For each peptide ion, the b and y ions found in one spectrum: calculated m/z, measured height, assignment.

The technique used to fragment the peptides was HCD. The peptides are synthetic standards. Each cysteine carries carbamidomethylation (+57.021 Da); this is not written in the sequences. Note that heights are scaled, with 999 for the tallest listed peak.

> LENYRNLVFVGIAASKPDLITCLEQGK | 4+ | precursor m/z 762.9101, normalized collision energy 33
147.11|153 y1
204.13|188 y2
243.13|148 b2
332.19|208 y3
357.18|37 b3
367.68|32 y6^2
395.70|84 b6^2
418.20|35 y7^2
452.24|163 b7^2
461.24|210 y4
501.77|109 b8^2
574.32|162 y5
575.31|115 b9^2
637.33|60 y11^2
653.35|79 b11^2
676.34|75 b5
701.37|128 y12^2
734.35|307 y6
744.89|52 y13^2
780.41|115 y14^2
790.38|295 b6
815.93|317 y15^2
835.40|602 y7
872.47|111 y16^2
900.98|390 y17^2
903.47|466 b7
948.48|174 y8
950.51|125 y18^2
994.53|56 b18^2
1002.54|847 b8
1024.05|90 y19^2
1061.57|120 y9
1149.61|587 b9
1176.59|87 y10
1248.67|117 b10
1273.65|999 y11
1305.69|300 b11
1401.74|41 y12
1418.78|34 b12
1488.77|69 y13
1559.81|36 y14
1560.85|55 b14
1630.85|40 y15
1647.89|31 b15

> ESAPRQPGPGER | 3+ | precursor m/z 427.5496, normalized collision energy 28
175.12|73 y1
217.08|38 b2
229.62|258 y4^2
258.13|4 y5^2
288.12|5 b3
304.16|25 y2
306.66|245 y6^2
361.18|137 y3
448.74|146 y8^2
458.24|975 y4
489.24|161 b10^2
497.26|999 y9^2
515.26|241 y5
532.78|392 y10^2
576.30|242 y11^2
612.31|233 y6
669.33|20 b6
740.37|20 y7
823.41|8 b8
977.48|4 b10

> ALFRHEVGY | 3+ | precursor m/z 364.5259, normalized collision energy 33
182.08|778 y1
185.13|233 b2
239.10|252 y2
313.18|567 b5^2
332.20|13 b3
377.70|873 b6^2
427.24|137 b7^2
454.22|23 y7^2
455.75|125 b8^2
488.30|595 b4
604.27|12 y5
625.36|999 b5
754.40|425 b6
760.37|42 y6
907.44|17 y7

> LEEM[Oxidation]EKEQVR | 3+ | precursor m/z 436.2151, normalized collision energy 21
175.12|13 y1
243.13|220 b2
266.15|3 y4^2
274.19|8 y2
330.20|12 y5^2
372.18|9 b3
388.68|3 b6^2
394.72|12 y6^2
402.25|22 y3
453.20|8 b7^2
468.23|79 y7^2
517.23|3 b8^2
519.21|5 b4
531.29|36 y4
532.76|999 y8^2
597.28|987 y9^2
648.25|5 b5
659.38|10 y5
788.43|10 y6

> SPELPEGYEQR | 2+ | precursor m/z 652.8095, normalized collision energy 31
175.12|53 y1
185.09|159 b2
303.18|51 y2
314.13|612 b3
427.22|160 b4
439.70|155 y7^2
496.25|44 y8^2
595.28|20 y4
609.29|65 y10^2
652.30|304 y5
653.31|218 b6
781.35|57 y6
878.40|999 y7
991.48|101 y8
1120.53|69 y9

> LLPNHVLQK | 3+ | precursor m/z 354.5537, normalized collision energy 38
147.11|999 y1
227.18|223 b2
275.17|417 y2
312.70|156 y5^2
369.72|66 y6^2
388.26|751 y3
418.24|83 y7^2
487.32|572 y4
624.38|235 y5
738.43|170 y6

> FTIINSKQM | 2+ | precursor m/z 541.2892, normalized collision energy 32
150.06|899 y1
249.12|999 b2
278.12|203 y2
406.21|189 y3
493.24|378 y4
607.29|908 y5
720.37|972 y6
833.45|418 y7
934.50|163 y8

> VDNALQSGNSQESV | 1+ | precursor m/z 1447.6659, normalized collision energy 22
400.18|37 b4
513.27|56 b5
641.33|214 b6
720.32|200 y7
728.36|170 b7
785.38|107 b8
807.35|999 y8
899.42|329 b9
935.41|809 y9
986.45|354 b10
1048.49|299 y10
1114.51|380 b11
1119.53|109 y11
1233.57|95 y12
1243.55|759 b12
1330.59|347 b13

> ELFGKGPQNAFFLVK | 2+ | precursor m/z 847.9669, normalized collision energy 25
147.11|138 y1
243.13|158 b2
246.18|150 y2
359.27|106 y3
390.20|115 b3
447.22|64 b4
506.33|120 y4
521.77|39 b10^2
575.32|215 b5
595.30|139 b11^2
624.86|143 y11^2
632.34|156 b6
653.37|386 y12^2
668.84|187 b12^2
724.44|34 y6
725.38|129 b13^2
726.90|598 y13^2
774.91|99 b14^2
783.45|104 y14^2
971.49|26 b9
1042.53|66 b10
1063.59|296 y9
1120.61|999 y10
1189.60|106 b11
1248.71|75 y11
1305.73|117 y12
1336.67|82 b12
1449.75|79 b13
1548.82|65 b14

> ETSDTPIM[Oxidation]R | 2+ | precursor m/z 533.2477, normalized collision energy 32
175.12|191 y1
231.10|81 b2
266.65|145 y4^2
317.17|57 y5^2
322.15|154 y2
435.24|101 y3
532.29|999 y4
633.34|326 y5
748.37|186 y6
835.40|417 y7

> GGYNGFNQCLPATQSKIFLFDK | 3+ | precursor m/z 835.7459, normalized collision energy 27
147.11|162 y1
262.14|127 y2
278.11|318 b3
392.16|104 b4
409.21|202 y3
449.18|92 b5
522.29|62 y4
613.84|118 y10^2
649.36|53 y11^2
669.36|179 y5
697.89|999 y12^2
754.43|223 y13^2
782.44|110 y6
834.44|441 y14^2
838.35|37 b8
898.47|174 y15^2
910.54|42 y7
955.50|502 y16^2
997.57|182 y8
1029.03|190 y17^2
1049.01|106 b19^2
1057.54|417 y18^2
1111.46|42 b10
1114.56|152 y19^2
1125.63|75 y9
1226.68|143 y10
1394.77|842 y12
1507.85|66 y13

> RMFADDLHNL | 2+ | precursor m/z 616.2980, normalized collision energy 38
132.10|9 y1
246.14|22 y2
288.15|9 b2
311.14|3 b5^2
368.66|1 b6^2
383.20|43 y3
435.22|12 b3
493.73|34 b8^2
496.29|6 y4
506.25|31 b4
550.75|18 b9^2
621.28|127 b5
736.31|999 b6
849.39|341 b7
986.45|16 b8

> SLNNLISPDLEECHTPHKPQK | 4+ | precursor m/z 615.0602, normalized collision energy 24
147.11|27 y1
201.12|420 b2
315.17|64 b3
372.22|62 y3
421.21|12 y10^3
429.21|102 b4
500.32|12 y4
501.92|67 y12^3
540.26|13 y13^3
542.29|349 b5
566.79|16 y9^2
572.61|984 y14^3
601.62|740 y15^3
631.31|55 y10^2
637.38|15 y5
639.32|540 y16^3
655.38|58 b6
677.01|114 y17^3
695.83|149 y11^2
715.02|71 y18^3
734.43|42 y6
752.37|89 y12^2
753.04|126 y19^3
809.89|104 y13^2
858.41|757 y14^2
901.93|999 y15^2
954.49|14 b9
958.47|475 y16^2
1015.01|126 y17^2